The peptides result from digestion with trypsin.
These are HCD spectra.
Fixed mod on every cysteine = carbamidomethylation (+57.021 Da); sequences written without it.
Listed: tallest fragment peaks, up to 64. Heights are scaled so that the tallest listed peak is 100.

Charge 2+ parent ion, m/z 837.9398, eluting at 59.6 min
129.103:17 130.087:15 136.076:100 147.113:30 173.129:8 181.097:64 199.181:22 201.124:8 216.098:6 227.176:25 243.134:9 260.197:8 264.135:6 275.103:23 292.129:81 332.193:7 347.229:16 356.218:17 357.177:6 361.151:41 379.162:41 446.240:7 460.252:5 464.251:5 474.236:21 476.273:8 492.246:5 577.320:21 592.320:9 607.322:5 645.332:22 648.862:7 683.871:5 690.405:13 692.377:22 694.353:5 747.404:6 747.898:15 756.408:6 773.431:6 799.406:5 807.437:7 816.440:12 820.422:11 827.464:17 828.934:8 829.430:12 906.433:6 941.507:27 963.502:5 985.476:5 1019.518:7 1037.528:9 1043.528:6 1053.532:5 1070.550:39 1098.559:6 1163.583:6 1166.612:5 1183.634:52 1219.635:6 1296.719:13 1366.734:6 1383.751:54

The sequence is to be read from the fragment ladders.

For precursor m/z 837.9398 and charge 2+: neutral mass 1673.865 Da.

In the y series, reading runs from the C-terminus and begins at water plus a proton (19.018):
y1 147.113: +128.095 = K
y2 260.197: +113.084 = L/I
y3 347.229: +87.032 = S
y4 476.273: +129.044 = E
y5 577.320: +101.047 = T
y6 690.405: +113.085 = L/I
y7 827.464: +137.059 = H
y8 941.507: +114.043 = N
y9 1070.550: +129.043 = E
y10 1183.634: +113.084 = L/I
y11 1296.719: +113.085 = L/I
y12 1383.751: +87.032 = S
Difference between MH+ and the last y ion: 291.12 = possibly Q + Y

b ions, from the N-terminus, starting at a proton (1.007):
b2 292.129: +291.122 = possibly Q + Y
b3 379.162: +87.033 = S
b4 492.246: +113.084 = L/I
b? 985.476: +493.230 = residues left unassigned
b? 1098.559: +113.083 = L/I

These steps get as far as <gap 291.122>SLLENHLTESLK, leaving the gaps open. L = Leu or Ile.

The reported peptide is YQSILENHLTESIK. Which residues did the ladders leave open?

Gap 291.122 -> YQ (291.122)
Peptide mass: 1673.862 Da (calculated).

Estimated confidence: 99%
Peak labels: 129.10 is y(1)-H2O, 130.09 is y(1)-NH3, 136.08 is immonium Y, 147.11 is y(1), 173.13 is internal-SI-CO, 199.18 is internal-IL-CO, 201.12 is internal-SI, 216.10 is internal-QS, 227.18 is internal-IL, 243.13 is internal-LE, 260.20 is y(2), 264.14 is a(2), 275.10 is b(2)-NH3, 292.13 is b(2), 347.23 is y(3), 356.22 is internal-ILE, 357.18 is internal-LEN, 361.15 is b(3)-H2O, 379.16 is b(3), 464.25 is a(4), 474.24 is b(4)-H2O, 476.27 is y(4), 492.25 is b(4), 577.32 is y(5), 592.32 is y(10)²⁺, 648.86 is y(11)²⁺, 683.87 is y(12)-NH3²⁺, 690.41 is y(6), 692.38 is y(12)²⁺, 747.40 is y(13)-H2O²⁺, 747.90 is y(13)-NH3²⁺, 756.41 is y(13)²⁺, 827.46 is y(7), 828.93 is prec-H2O²⁺, 829.43 is prec-NH3²⁺, 941.51 is y(8), 985.48 is b(8), 1053.53 is y(9)-NH3, 1070.55 is y(9), 1098.56 is b(9), 1166.61 is y(10)-NH3, 1183.63 is y(10), 1296.72 is y(11), 1366.73 is y(12)-NH3, 1383.75 is y(12)